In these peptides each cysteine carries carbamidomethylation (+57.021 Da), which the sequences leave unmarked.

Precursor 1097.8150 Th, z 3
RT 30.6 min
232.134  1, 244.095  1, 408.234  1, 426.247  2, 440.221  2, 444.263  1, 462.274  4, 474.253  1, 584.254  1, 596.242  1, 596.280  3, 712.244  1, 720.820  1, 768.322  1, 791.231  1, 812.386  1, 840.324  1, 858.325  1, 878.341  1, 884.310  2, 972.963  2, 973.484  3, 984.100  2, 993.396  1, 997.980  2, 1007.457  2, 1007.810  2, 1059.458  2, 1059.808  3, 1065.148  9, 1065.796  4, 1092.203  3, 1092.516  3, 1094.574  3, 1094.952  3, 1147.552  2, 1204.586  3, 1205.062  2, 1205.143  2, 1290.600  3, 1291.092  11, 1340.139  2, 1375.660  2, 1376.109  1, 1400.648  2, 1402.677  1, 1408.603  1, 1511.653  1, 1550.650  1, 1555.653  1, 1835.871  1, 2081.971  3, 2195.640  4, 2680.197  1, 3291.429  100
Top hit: S[Phospho]SSEAAVGDNPDHGMISRPSQDEEAEAIVGR
Estimated probability: 0.40
Competing matches: SSS[Phospho]EAAVGDNPDHGMISRPSQDEEAEAIVGR (0.30); SS[Phospho]SEAAVGDNPDHGMISRPSQDEEAEAIVGR (0.20)
The doubt is over which residue is modified.
Peak labels for the leading candidate:
973.484 → y9
1400.648 → y13
972.963 → y18++
2081.971 → y19
1147.552 → y21++
1204.586 → y22++
1290.600 → y24++
1340.139 → y25++
1375.660 → y26++
712.244 → b7
884.310 → b9
1402.677 → y27-NH3++
244.095 → b3-H3PO4
1550.650 → b16-H3PO4
1065.148 → parent-H3PO4+++
3291.429 → parent

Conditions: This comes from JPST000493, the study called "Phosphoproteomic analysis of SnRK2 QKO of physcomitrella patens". Experimental condition: organism: Physcomitrella patens. For digestion, trypsin was used. The instrument was TripleTOF 5600.